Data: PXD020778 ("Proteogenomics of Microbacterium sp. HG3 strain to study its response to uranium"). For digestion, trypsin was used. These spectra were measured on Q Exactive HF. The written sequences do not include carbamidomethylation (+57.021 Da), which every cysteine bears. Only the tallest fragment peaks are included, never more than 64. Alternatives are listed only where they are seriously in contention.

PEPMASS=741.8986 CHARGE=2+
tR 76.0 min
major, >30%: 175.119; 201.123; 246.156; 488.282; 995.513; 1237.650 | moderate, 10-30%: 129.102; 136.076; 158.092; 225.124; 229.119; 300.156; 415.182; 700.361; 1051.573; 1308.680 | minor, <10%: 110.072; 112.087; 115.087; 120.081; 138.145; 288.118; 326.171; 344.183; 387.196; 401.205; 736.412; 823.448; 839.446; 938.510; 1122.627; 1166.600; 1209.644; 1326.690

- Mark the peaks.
  y1 +R: 175.119
y2 +A: 246.156
y4 +LE: 488.282
y6 +PD: 700.361
b2 +DL: 229.119
b3 +A: 300.156
b4 +D: 415.182
b9: 995.513
b11 +LE: 1237.650
b12 +A: 1308.680
y1-NH3: 158.092
y8-NH3: 938.510
a2: 201.123
a11: 1209.644
internal-PDL: 326.171
imm. R-NH3: 112.087

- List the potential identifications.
  DLADLVRPDLEAR (0.99)

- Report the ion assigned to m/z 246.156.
  What appears at m/z 246.156 is y2, namely the last 2 residues (AR), charge 1+.

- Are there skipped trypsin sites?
  No.

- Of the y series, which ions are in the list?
  y1, y2, y4 and y6.